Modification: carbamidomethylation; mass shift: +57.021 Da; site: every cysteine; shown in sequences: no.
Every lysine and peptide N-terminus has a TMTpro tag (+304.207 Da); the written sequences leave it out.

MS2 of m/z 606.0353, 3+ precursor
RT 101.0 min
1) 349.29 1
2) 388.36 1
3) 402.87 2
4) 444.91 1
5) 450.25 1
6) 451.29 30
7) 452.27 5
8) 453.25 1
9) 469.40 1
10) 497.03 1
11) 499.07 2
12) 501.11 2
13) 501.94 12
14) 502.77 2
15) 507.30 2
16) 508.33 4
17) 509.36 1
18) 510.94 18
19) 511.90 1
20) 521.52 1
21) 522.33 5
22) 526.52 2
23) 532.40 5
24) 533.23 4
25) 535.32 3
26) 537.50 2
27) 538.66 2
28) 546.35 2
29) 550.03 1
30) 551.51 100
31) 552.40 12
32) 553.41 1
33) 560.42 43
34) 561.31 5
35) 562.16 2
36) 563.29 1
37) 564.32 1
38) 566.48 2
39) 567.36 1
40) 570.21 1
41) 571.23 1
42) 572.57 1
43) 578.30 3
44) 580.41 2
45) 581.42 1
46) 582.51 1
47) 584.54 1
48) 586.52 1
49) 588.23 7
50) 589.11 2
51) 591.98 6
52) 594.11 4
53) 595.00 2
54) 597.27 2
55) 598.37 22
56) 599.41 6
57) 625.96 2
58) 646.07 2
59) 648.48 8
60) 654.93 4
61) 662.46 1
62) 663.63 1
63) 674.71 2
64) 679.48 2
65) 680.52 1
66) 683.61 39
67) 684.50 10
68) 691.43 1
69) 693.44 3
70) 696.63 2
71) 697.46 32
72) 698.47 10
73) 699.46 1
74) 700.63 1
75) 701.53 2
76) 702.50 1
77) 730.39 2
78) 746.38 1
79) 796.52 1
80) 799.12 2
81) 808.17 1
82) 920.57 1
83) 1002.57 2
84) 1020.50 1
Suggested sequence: LAAMLDTVVFK
Match confidence: 99%
Mods: only the fixed ones
Share of listed intensity explained: 67%
Backbone bonds with an ion: 5 of 10
Source protein: 26S proteasome non-ATPase regulatory subunit 14 (PSMD14, O00487)
Position in protein: 300-310
Protein's organism: Homo sapiens
Observed mass: 1815.084 Da
Peptide ends: one end was not made by the enzyme
Stretches of unproven order: L1-L5, D6-T7
What each peak is:
402.87 b5^2
451.29 y1
452.27 y1+i
501.94 b7-H2O^2
510.94 b7^2
532.40 a3
551.51 b8-H2O^2
560.42 b3 or b8^2
598.37 y2
599.41 y2+i
679.48 y3-H2O
680.52 y3-H2O+i
683.61 b10^2
697.46 y3
698.47 y3+i

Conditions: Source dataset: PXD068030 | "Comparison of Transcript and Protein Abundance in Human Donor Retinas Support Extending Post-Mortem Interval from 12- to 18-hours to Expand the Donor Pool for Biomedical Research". The sample was obtained from Homo sapiens. Protease for the digest: trypsin. Setup: Orbitrap Eclipse, CID. Fragments were measured at unit resolution, so match them within 0.5 m/z.